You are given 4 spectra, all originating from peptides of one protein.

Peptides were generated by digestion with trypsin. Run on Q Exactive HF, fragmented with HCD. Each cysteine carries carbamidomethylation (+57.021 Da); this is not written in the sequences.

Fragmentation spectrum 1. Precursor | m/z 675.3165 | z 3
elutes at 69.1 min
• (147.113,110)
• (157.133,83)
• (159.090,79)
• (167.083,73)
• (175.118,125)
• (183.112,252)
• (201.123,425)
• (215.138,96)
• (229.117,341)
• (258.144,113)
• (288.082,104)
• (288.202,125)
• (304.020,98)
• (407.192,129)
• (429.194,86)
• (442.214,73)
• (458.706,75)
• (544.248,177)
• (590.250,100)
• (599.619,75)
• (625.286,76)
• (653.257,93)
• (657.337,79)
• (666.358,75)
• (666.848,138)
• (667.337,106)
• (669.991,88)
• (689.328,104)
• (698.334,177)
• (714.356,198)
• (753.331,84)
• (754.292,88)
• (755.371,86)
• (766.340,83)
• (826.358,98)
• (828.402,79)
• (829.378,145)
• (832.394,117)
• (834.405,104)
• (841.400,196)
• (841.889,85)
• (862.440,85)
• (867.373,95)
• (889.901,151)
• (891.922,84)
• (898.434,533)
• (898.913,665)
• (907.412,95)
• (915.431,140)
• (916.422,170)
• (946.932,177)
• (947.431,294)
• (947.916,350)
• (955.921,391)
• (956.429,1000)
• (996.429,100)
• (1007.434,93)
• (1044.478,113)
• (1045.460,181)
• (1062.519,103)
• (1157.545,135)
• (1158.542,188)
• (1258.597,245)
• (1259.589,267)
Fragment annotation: y1+ at 147.113; y3+ at 407.192; y4+ at 544.248; y5+ at 657.337; y6+ at 714.356; y7+ at 828.402; y8+ at 915.431; y9+ at 1044.478; y10+ at 1157.545; y11+ at 1258.597; y12++ at 698.334; y16++ at 898.434; y17++ at 955.921; b2+ at 229.117; b7+ at 766.340; b8+ at 867.373; y2-H2O+ at 258.144; y12-H2O++ at 689.328; y15-NH3++ at 832.394; y16-NH3++ at 889.901; y17-H2O++ at 946.932; y17-NH3++ at 947.431; a2+ at 201.123; int. TL at 215.138; int. DDG at 288.082; y10+ M+1 at 1158.542
Candidate sequences:
  LDDGDIHTLESNGLHMEK (99%)

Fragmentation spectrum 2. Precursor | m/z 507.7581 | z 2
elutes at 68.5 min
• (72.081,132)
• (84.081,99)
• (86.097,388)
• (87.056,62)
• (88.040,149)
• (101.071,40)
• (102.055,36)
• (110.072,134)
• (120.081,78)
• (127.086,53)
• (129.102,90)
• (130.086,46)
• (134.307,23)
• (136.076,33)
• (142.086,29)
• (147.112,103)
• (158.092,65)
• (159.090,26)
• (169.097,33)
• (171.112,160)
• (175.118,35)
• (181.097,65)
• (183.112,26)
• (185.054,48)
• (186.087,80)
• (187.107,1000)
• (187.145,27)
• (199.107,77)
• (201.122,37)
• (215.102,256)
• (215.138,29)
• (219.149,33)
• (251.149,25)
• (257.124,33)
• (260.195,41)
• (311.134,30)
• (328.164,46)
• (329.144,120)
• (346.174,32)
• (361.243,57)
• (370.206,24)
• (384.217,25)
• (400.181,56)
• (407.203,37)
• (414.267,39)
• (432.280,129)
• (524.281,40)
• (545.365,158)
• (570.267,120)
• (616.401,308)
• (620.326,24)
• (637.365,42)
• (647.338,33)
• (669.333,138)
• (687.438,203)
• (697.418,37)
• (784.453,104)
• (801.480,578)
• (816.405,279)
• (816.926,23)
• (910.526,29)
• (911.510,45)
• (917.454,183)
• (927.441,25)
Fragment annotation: y1+ at 175.118; y3+ at 407.203; y4+ at 570.267; y5+ at 669.333; y6+ at 816.405; y7+ at 917.454; b2+ at 199.107; b3+ at 346.174; y1-NH3+ at 158.092; b2-H2O+ at 181.097; b3-H2O+ at 328.164; a2+ at 171.112; imm V at 72.081; imm F at 120.081; imm Y at 136.076
Candidate sequences:
  PTFVYMTR (99%)

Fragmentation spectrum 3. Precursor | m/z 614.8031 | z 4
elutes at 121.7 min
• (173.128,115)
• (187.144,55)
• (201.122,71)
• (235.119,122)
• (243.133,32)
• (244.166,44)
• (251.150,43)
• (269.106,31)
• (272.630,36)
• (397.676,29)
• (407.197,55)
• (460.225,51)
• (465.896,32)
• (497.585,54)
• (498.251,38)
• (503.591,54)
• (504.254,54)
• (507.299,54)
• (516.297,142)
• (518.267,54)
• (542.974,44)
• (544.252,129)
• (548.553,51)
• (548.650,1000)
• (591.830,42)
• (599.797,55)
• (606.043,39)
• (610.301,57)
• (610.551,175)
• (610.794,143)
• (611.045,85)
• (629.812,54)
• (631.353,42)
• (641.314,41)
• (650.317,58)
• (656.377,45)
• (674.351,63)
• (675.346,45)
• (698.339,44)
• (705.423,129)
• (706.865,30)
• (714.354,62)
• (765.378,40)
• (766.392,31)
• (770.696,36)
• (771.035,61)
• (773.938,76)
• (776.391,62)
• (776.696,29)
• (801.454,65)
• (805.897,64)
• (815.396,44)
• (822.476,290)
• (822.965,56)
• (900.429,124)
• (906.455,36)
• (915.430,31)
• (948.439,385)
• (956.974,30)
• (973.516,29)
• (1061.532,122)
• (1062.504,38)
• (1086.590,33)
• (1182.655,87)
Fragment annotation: y3+ at 407.197; y4+ at 544.252; y4++ at 272.630; y6+ at 714.354; y8+ at 915.430; y11++ at 629.812; y12++ at 698.339; y12+++ at 465.896; y13+++ at 503.591; b6+ at 776.391; b8+ at 948.439; b9+ at 1061.532; b10++ at 599.797; b11++ at 650.317; b12++ at 706.865; b16++ at 900.429; b17++ at 956.974; b20+++ at 770.696; b7-H2O+ at 815.396; b11-H2O++ at 641.314; b14-H2O++ at 805.897; precursor-H2O++++ at 610.301; precursor-NH3++++ at 610.551; b20+++ M+1 at 771.035
Candidate sequences:
  YIRLDDGDIHTLESNGLHMEK (99%)

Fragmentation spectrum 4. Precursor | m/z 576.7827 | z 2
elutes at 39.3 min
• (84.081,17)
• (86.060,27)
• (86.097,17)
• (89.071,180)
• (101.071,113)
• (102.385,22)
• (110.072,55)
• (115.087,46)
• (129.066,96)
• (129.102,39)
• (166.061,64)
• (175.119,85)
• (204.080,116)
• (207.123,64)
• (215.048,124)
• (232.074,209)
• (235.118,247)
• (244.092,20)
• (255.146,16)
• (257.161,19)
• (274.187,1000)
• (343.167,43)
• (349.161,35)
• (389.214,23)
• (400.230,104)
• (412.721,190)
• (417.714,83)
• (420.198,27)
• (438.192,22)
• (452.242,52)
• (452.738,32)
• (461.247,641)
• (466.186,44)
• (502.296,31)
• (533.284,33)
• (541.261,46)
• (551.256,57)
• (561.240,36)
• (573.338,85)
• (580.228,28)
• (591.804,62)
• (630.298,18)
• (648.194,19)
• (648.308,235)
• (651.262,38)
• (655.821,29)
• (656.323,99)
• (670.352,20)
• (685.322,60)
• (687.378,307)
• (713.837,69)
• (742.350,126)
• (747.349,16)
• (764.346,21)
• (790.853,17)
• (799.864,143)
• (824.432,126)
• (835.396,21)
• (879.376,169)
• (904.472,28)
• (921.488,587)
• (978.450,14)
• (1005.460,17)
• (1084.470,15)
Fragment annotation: y1+ at 175.119; y2+ at 274.187; y3+ at 389.214; y4+ at 502.296; y5+ at 573.338; y6+ at 687.378; y7+ at 824.432; y7++ at 412.721; y8+ at 921.488; y8++ at 461.247; y9++ at 541.261; b2+ at 232.074; b4+ at 466.186; b5+ at 580.228; b6+ at 651.262; b7+ at 764.346; b8+ at 879.376; b9+ at 978.450; y2-NH3+ at 257.161; y6-NH3+ at 670.352; y8-H2O++ at 452.242; y8-NH3++ at 452.738; a2+ at 204.080; a4+ at 438.192; int. PH-CO at 207.123; int. PH at 235.118; int. PHN at 349.161; int. PHNA at 420.198; int. PHNAI at 533.284; int. PHNAID at 648.308; imm L/I at 86.097; imm H at 110.072
Candidate sequences:
  ACPHNAIDVR (99%)

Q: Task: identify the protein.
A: Adenylyl-sulfate reductase subunit beta (aprB, A0A9E4N5I5, Candidatus Thiodiazotropha).

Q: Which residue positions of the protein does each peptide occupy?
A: PTFVYMTR (2-9), ACPHNAIDVR (51-60), YIRLDDGDIHTLESNGLHMEK (136-156), LDDGDIHTLESNGLHMEK (139-156).

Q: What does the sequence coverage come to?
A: 24% of the sequence (39 out of 160 residues).